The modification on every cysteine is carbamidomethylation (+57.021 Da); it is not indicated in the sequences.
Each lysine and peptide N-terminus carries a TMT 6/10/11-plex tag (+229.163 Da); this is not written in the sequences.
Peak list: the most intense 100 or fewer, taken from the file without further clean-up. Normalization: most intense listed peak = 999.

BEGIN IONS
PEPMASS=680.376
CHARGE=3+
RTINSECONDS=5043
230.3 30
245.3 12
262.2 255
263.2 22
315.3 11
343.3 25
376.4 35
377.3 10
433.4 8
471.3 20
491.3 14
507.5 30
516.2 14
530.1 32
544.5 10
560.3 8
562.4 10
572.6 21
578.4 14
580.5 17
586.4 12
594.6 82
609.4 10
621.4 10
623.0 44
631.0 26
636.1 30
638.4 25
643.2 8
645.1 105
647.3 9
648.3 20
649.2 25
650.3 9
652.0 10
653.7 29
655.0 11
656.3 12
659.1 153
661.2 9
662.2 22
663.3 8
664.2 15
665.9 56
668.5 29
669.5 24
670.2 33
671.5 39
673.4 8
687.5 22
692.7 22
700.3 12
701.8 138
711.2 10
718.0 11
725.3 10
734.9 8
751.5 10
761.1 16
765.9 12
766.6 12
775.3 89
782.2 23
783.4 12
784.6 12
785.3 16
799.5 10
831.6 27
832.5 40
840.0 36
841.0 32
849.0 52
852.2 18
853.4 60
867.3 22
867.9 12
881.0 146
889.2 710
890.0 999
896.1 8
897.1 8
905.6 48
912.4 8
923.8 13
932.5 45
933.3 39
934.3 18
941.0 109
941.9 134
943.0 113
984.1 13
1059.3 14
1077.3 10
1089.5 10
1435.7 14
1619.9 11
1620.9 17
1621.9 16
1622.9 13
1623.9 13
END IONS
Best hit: LQTEKETLFNDSR
Reliability: very strong, 99%
PTMs: only the fixed ones
Monoisotopic mass: 2038.1101 Da
Intensity explained: 36%
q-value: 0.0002
From protein: GRIP1-associated protein 1 (GRIPAP1, Q4V328)
Position in protein: 245-257
Protein's organism: Homo sapiens
Measured neutral mass: 2038.106 Da
Stretches of unproven order: N10-D11, S12-R13
Interpreted peaks:
- 262.2: y2
- 343.3: b1
- 376.4: y6++
- 471.3: b2
- 530.1: b5++
- 572.6: b3
- 594.6: b6++
- 636.1: b7-H2O++
- 638.4: y5
- 645.1: b7++
- 670.2: y9++
- 701.8: b8++
- 775.3: b9++
- 840.0: y12-H2O++
- 849.0: y12++
- 889.2: b11++

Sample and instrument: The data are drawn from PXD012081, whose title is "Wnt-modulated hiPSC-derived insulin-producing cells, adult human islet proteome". Taxonomy: Homo sapiens. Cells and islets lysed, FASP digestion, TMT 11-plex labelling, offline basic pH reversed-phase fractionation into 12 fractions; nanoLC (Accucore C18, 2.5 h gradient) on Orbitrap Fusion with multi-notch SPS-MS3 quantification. The sample: run type: fraction series; material: hiPSC-derived pancreatic endocrine cells and adult pancreatic islets (mixed in TMT pool); extract: basic pH reversed-phase peptide fraction. Protease for the digest: trypsin. The fragmentation method was CID, and the measurements were made on Orbitrap Fusion. Fragment m/z values are accurate only to about 0.5.